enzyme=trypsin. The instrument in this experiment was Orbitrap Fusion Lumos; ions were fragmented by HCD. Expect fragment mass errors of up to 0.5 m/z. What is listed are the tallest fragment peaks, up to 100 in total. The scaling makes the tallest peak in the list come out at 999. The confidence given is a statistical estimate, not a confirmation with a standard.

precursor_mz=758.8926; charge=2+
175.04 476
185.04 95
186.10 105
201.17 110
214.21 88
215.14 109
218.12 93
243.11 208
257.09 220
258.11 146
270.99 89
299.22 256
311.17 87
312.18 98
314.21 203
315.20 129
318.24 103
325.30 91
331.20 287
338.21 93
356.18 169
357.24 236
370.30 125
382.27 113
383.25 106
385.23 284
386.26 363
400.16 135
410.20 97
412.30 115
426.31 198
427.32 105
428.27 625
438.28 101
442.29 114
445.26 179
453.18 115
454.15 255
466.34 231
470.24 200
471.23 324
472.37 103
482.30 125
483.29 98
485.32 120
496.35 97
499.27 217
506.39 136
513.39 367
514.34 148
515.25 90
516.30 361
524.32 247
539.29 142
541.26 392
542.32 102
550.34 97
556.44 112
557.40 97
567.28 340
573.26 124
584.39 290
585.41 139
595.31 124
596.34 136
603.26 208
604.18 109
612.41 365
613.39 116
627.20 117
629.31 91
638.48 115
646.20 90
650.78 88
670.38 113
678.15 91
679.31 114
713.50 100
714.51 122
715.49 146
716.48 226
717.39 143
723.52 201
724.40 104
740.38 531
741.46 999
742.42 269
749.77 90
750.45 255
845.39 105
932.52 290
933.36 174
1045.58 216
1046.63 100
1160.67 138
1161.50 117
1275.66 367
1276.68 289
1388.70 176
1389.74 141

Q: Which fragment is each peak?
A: 175.04 y1 +R, 338.21 y2 +Y, 466.34 y3 +Q, 603.26 y4 +H, 716.48 y5 +L, 845.39 y6 +E, 932.52 y7 +S, 1045.58 y8 +L, 1160.67 y9 +D, 1275.66 y10 +D, 638.48 y10++, 1388.70 y11 +L, 357.24 b3 +KLD, 585.41 b5 +DL, 567.28 b5-H2O, 214.21 a2, 604.18 y4 13C, 933.36 y7 13C, 1046.63 y8 13C, 1161.50 y9 13C, 1276.68 y10 13C, 1389.74 y11 13C

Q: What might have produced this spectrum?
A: KLDDLSELHQYR
Certainty: confident

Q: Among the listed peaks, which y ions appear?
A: y1, y2, y3, y4, y5, y6, y7, y8, y9, y10 and y11.